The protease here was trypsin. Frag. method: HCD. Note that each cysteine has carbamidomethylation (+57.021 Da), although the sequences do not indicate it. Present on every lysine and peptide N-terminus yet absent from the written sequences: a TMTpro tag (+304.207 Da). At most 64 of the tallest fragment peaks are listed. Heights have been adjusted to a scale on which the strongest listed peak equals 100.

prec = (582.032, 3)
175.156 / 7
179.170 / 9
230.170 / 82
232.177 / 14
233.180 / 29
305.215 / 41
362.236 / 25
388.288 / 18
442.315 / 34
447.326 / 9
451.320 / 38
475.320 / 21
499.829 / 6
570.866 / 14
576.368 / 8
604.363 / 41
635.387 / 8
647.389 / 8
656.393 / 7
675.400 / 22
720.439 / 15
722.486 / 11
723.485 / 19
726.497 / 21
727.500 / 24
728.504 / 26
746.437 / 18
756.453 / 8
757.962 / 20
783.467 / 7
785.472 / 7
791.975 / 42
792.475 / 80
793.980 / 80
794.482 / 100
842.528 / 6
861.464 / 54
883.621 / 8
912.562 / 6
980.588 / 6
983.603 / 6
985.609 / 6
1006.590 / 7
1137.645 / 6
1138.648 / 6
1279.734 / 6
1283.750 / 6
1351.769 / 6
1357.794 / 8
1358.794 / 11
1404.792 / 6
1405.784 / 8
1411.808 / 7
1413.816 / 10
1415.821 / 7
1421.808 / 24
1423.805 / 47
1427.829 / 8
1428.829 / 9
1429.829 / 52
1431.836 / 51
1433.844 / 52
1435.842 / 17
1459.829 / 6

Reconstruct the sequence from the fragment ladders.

Since the precursor at m/z 582.032 has charge 3+, its neutral mass is 1743.074 Da.

b series, N-terminal end first, starting from the mass of a proton (1.007):
b1 362.236: +361.229 = G with the terminal +304.21
b2 475.320: +113.084 = L/I
b3 604.363: +129.043 = E
b4 675.400: +71.037 = A
b5 746.437: +71.037 = A
b6 861.464: +115.027 = D
Mass difference, last b ion to MH+ minus H2O: 864.61 = tentatively K(+304.21) + K(+304.21)

Combined: GLEAAD<gap 864.61>. These steps give only the mass of each gap. Mass does not tell L from I, so L stands for either.

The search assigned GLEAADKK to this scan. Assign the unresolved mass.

K[+304.2071]K[+304.2071] accounts for the 864.61 gap (calc. 864.604).
Its calculated mass is 1743.071 Da, and the precursor gives 1743.074.

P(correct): 99%
Ion assignments:
305.215: whole tag
362.236: b1+
442.315: y2++
447.326: a2+
451.320: y1+
475.320: b2+
499.829: y3++
570.866: y5++
576.368: a3+
604.363: b3+
635.387: y6++
647.389: b7++
675.400: b4+
746.437: b5+
861.464: b6+
883.621: y2+